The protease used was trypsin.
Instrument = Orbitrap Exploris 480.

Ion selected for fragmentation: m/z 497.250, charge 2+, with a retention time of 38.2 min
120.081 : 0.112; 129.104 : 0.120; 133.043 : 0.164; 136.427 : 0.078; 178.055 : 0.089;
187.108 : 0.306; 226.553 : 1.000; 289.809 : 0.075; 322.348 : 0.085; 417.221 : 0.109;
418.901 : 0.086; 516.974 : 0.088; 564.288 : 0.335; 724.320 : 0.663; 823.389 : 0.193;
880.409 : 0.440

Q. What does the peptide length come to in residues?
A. Peptide length = 8 residues.

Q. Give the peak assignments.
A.
- y3, 417.221
- y4, 564.288
- y5, 724.320
- y6, 823.389
- y7, 880.409
- immonium F, 120.081
- immonium C(cam), 133.043

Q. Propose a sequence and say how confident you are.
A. LGVC[Carbamidomethyl]FQNR (firm)

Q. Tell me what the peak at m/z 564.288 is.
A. The signal at m/z 564.288 corresponds to y4, namely the last 4 residues (FQNR), charge 1+.

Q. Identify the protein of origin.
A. Gfo/Idh/MocA family oxidoreductase (ENT78_05920, A0A7V4NGU1, Fervidobacterium pennivorans), residues 128 to 135 (other genes whose proteins hold it: 3).

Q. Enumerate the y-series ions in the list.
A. y3, y4, y5, y6 and y7.

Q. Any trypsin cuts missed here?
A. The peptide contains none.